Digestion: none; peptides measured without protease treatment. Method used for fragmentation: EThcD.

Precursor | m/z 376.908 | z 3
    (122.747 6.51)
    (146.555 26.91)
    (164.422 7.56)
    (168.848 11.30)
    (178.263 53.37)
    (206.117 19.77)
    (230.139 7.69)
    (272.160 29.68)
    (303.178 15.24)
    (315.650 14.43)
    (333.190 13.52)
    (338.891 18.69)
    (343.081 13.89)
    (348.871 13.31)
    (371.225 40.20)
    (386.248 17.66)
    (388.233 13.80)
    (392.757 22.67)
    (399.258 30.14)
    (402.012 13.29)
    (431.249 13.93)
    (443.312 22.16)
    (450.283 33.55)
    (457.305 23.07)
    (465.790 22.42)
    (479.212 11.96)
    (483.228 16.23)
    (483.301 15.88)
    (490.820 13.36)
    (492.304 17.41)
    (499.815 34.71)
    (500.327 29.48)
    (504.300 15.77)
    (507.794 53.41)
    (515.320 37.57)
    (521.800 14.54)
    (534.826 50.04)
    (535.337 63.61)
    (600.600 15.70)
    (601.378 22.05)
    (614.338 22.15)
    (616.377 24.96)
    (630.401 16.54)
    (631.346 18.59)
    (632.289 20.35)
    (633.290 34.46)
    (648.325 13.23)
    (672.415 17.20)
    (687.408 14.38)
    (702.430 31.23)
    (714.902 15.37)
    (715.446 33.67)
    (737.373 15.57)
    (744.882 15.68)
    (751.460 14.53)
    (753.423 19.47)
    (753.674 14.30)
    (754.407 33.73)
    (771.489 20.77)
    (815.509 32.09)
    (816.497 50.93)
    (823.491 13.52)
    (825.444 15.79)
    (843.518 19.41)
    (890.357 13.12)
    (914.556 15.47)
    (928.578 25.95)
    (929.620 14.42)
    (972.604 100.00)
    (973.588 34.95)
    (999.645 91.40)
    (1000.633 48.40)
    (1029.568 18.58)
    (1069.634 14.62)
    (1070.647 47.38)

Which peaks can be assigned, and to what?
999.645: c(10) | 371.225: precursor-NH3(3+) | 515.320: y(10)(2+) | 815.509: c(8) | 702.430: c(7) | 399.258: internal TILA | 500.327: c(5) | 928.578: c(9) | 465.790: y(9)(2+) | 443.312: c(4) | 601.378: c(6) | 843.518: z(8) | 630.401: z(6) | 483.301: b(5) | 914.556: z(9) | 687.408: z(7)

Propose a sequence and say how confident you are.
1) VVARGTTILAK | confident